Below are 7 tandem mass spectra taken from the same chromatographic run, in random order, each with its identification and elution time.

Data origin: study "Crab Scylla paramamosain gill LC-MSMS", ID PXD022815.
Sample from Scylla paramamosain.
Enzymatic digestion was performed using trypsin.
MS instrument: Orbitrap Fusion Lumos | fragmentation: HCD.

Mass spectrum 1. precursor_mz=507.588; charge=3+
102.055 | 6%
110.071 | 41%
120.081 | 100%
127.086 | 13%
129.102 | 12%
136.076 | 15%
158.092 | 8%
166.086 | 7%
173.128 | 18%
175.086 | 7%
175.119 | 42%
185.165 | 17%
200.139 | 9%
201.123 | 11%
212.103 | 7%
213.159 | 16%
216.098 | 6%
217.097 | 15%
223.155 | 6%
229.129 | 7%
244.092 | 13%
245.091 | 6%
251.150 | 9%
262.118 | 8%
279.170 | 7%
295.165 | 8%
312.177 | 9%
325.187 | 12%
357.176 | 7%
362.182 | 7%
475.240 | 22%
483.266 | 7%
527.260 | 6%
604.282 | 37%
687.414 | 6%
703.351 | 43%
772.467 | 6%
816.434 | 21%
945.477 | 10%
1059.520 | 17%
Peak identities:
* 175.119 = y1 +R
* 312.177 = y2 +H
* 475.240 = y3 +Y
* 604.282 = y4 +E
* 703.351 = y5 +V
* 816.434 = y6 +L
* 945.477 = y7 +E
* 1059.520 = y8 +N
* 262.118 = b2 +FN
* 158.092 = y1-NH3
* 245.091 = b2-NH3
* 173.128 = int SL-CO
* 185.165 = int LV-CO
* 201.123 = int SL
* 213.159 = int LV
* 216.098 = int NE-CO
* 244.092 = int NE
* 357.176 = int LNE
* 102.055 = E immonium
* 110.071 = H immonium
* 120.081 = F immonium
* 136.076 = Y immonium
ID: FNSLNELVEYHR
Confidence: 0.99
Eluted at 38.3 min

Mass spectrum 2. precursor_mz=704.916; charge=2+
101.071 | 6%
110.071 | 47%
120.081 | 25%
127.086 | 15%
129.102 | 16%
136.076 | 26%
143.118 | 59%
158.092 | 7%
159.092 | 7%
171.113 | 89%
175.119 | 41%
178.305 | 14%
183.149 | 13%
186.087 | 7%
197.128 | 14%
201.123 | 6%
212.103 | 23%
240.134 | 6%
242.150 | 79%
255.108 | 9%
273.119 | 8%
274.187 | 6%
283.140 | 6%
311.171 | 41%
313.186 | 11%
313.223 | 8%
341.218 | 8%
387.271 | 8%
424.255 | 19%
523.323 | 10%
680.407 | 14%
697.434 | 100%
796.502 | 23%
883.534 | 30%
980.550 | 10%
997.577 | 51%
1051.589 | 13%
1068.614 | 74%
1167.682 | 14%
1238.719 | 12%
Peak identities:
* 175.119 = y1 +R
* 274.187 = y2 +V
* 387.271 = y3 +L
* 697.434 = y6 +PNV
* 796.502 = y7 +V
* 883.534 = y8 +S
* 997.577 = y9 +N
* 1068.614 = y10 +A
* 1167.682 = y11 +V
* 1238.719 = y12 +A
* 171.113 = b2 +AV
* 242.150 = b3 +A
* 341.218 = b4 +V
* 158.092 = y1-NH3
* 680.407 = y6-NH3
* 980.550 = y9-NH3
* 1051.589 = y10-NH3
* 143.118 = a2
* 313.223 = a4
* 186.087 = int AN
* 197.128 = int VP
* 212.103 = int PN
* 255.108 = int ANS-H2O
* 273.119 = int ANS
* 311.171 = int VPN
* 424.255 = int PNVL
* 523.323 = int PNVLV
ID: AVAVANSVPNVLVR
Confidence: 0.99
Eluted at 42.7 min

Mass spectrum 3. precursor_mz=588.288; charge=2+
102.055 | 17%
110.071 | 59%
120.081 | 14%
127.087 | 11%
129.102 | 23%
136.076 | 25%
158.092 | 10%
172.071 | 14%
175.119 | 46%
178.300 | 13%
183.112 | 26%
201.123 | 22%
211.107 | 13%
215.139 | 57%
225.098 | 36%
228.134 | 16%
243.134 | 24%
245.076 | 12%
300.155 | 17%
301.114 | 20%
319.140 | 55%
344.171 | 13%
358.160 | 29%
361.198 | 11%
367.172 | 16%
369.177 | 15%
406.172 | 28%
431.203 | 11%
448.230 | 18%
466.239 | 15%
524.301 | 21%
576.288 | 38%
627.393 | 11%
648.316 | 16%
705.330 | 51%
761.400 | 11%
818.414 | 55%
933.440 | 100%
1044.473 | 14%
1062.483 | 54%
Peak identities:
* 175.119 = y1 +R
* 361.198 = y2 +W
* 448.230 = y3 +S
* 576.288 = y4 +Q
* 705.330 = y5 +E
* 818.414 = y6 +I
* 933.440 = y7 +D
* 1062.483 = y8 +E
* 243.134 = b2 +IE
* 358.160 = b3 +D
* 158.092 = y1-NH3
* 344.171 = y2-NH3
* 431.203 = y3-NH3
* 1044.473 = y8-H2O
* 215.139 = a2
* 245.076 = int ED
* 102.055 = E immonium
ID: IEDIEQSWR
Confidence: 0.99
Eluted at 31.7 min

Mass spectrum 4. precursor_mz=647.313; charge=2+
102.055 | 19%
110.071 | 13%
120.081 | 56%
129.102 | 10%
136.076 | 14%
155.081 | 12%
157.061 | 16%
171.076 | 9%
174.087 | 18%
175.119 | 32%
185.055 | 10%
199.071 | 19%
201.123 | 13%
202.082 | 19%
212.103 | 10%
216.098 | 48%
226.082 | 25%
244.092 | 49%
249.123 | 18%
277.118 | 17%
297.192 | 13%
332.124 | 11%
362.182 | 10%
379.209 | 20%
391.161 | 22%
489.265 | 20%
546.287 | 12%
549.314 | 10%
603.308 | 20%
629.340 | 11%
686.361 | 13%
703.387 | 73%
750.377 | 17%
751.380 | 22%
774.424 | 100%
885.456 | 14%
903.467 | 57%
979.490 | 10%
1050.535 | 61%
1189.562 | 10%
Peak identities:
* 175.119 = y1 +R
* 379.209 = y3 +GF
* 549.314 = y5 +GI
* 703.387 = y7 +GP
* 774.424 = y8 +A
* 903.467 = y9 +E
* 1050.535 = y10 +F
* 244.092 = b2 +NE
* 391.161 = b3 +F
* 362.182 = y3-NH3
* 629.340 = y6-NH3
* 686.361 = y7-NH3
* 885.456 = y9-H2O
* 226.082 = b2-H2O
* 216.098 = a2
* 155.081 = int GP
* 212.103 = int GPG
* 249.123 = int EF-CO
* 277.118 = int EF
* 102.055 = E immonium
* 120.081 = F immonium
ID: NEFEAGPGIGFR
Confidence: 0.99
Eluted at 39.6 min

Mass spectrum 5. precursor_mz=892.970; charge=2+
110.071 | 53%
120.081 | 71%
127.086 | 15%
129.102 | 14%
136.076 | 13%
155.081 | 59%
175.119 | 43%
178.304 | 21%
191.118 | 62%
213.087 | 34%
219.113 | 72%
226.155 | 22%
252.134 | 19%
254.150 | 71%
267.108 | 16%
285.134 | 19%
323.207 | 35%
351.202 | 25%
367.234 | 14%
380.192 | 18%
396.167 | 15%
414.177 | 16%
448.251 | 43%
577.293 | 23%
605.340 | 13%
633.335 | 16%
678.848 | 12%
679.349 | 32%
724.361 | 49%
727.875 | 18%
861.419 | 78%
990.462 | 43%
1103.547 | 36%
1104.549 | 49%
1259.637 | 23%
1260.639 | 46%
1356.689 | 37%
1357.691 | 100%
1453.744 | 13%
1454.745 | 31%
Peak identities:
* 175.119 = y1 +R
* 448.251 = y4 +TAT
* 577.293 = y5 +E
* 724.361 = y6 +F
* 861.419 = y7 +H
* 990.462 = y8 +E
* 1103.547 = y9 +L
* 1259.637 = y11 +GV
* 1356.689 = y12 +P
* 678.848 = y12²⁺
* 1453.744 = y13 +P
* 219.113 = b2 +FA
* 191.118 = a2
* 127.086 = int PG-CO
* 155.081 = int PG
* 252.134 = int PPG
* 254.150 = int PGV
* 267.108 = int EH
* 285.134 = int HF
* 351.202 = int PPGV
* 367.234 = int PGVL
* 380.192 = int LEH
* 396.167 = int EHF-H2O
* 414.177 = int EHF
* 633.335 = int PGVLEH
* 110.071 = H immonium
* 120.081 = F immonium
* 1104.549 = y9 isotope
ID: FALPPGVLEHFETATR
Confidence: 0.99
Eluted at 54.7 min

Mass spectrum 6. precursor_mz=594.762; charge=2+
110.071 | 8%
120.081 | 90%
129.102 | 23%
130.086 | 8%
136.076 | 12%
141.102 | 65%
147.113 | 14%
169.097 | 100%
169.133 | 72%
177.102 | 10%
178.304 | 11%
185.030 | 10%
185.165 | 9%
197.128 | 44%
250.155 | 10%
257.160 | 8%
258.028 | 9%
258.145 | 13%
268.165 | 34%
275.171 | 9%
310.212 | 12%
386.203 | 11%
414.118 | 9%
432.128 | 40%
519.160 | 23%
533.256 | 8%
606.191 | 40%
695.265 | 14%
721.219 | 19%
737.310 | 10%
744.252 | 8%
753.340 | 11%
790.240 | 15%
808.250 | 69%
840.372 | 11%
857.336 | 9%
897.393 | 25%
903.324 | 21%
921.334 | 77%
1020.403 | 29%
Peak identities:
* 147.113 = y1 +K
* 275.171 = y2 +Q
* 533.256 = y4 +EE
* 753.340 = y6 +GY
* 840.372 = y7 +S
* 897.393 = y8 +G
* 129.102 = y1-H2O
* 130.086 = y1-NH3
* 257.160 = y2-H2O
* 258.145 = y2-NH3
* 386.203 = y3-H2O
* 120.081 = F immonium
* 136.076 = Y immonium
ID: SGFGSGYEEQK
Confidence: 0.99
Eluted at 17.1 min

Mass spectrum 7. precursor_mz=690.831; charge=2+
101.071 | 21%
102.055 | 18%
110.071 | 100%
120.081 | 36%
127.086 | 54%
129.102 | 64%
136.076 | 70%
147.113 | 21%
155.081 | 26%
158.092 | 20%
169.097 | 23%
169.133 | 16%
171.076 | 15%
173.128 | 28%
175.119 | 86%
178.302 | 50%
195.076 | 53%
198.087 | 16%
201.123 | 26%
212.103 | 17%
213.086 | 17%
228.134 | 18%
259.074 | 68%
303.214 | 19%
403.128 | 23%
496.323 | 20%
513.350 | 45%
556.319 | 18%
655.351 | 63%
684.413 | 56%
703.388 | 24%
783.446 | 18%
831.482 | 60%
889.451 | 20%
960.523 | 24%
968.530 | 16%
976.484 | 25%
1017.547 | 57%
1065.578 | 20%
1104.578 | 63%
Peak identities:
* 147.113 = y1 +K
* 303.214 = y2 +R
* 513.350 = y4 +PL
* 684.413 = y6 +GN
* 831.482 = y7 +F
* 960.523 = y8 +E
* 1017.547 = y9 +G
* 1104.578 = y10 +S
* 129.102 = y1-H2O
* 496.323 = y4-NH3
* 213.086 = b2-CH4SO
* 259.074 = b2-H2O
* 403.128 = b4-H2O
* 102.055 = a1
* 120.081 = F immonium
ID: (ac)-SM(ox)SGEFGNPLRK
Confidence: 0.99
Eluted at 28.9 min